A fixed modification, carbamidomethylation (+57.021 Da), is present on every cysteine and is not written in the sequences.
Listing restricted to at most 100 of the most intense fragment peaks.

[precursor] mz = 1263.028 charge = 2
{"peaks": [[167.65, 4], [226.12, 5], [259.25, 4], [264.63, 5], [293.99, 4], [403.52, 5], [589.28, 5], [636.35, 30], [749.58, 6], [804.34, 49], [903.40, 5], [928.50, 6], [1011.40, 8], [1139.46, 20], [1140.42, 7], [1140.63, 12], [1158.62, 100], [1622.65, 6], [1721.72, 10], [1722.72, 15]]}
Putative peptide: GAHGETEAEEGAPEGAEVPQGGEETS (0.60)
Fragment assignments: 804.34 (y8), 903.40 (y9), 1011.40 (b10), 1139.46 (b12), 1622.65 (b17), 1721.72 (b18), 226.12 (int GAP), 1722.72 (b18 isotope)

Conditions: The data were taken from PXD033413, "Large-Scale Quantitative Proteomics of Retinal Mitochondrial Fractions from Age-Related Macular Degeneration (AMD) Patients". The sample comes from Homo sapiens. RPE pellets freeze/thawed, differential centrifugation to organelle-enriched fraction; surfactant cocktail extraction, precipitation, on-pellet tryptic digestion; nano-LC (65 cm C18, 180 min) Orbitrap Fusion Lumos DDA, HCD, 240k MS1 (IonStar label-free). Sample details: material: retinal pigment epithelium, organelle-enriched fraction; clinical group: early AMD (Minnesota Grading System stage 2). Proteolysis: trypsin. Instrument = Orbitrap Fusion Lumos.